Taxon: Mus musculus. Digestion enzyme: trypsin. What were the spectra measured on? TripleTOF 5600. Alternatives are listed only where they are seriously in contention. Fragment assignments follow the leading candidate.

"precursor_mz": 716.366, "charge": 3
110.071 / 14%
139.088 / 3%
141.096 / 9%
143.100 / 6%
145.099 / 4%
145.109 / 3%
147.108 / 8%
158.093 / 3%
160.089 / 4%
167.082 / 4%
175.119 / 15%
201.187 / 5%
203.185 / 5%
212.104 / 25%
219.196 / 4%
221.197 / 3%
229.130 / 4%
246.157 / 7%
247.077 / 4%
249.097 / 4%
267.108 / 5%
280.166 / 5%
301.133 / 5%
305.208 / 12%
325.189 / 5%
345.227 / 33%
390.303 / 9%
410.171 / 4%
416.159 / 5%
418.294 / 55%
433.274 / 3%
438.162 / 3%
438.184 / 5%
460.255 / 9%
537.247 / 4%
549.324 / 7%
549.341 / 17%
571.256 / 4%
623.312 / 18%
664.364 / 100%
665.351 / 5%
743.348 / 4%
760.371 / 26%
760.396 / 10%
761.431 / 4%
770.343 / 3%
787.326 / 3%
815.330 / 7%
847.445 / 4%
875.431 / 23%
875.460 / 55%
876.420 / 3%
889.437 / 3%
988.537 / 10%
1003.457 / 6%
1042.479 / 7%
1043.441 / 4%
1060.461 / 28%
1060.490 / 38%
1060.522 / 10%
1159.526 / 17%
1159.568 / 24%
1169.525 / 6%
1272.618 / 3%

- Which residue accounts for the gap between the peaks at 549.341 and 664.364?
  A residue mass of 115.027, that of aspartate (D), matches the observed gap of 115.023.

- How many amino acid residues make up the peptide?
  A total of 16 residues.

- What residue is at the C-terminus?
  Arginine, R.

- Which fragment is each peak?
  H immonium (110.07) | y1-NH3 (158.09) | y1 (175.12) | internal-PN (212.10) | y2-NH3 (229.13) | y2 (246.16) | internal-MD (247.08) | internal-EH-H2O (249.10) | internal-EH (267.11) | internal-PNI (325.19) | y3 (345.23) | a1 (390.30) | internal-HYD (416.16) | b1 (418.29) | y4 (460.26) | b2 (549.34) | y5 (623.31) | b3 (664.36) | y6-NH3 (743.35) | y6 (760.37) | b4 (761.43) | b5 (875.46) | b6 (988.54) | y8 (1003.46) | y9-H2O (1042.48) | y9-NH3 (1043.44) | y9 (1060.49) | y10 (1159.57) | y11 (1272.62)

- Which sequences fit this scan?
  [iTRAQ8plex]-IMDPNIVGNEHYDVAR (confident, 99%)

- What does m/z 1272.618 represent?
  The m/z 1272.618 peak is y11, meaning the last 11 residues (IVGNEHYDVAR), charge 1+.

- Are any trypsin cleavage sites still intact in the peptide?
  None.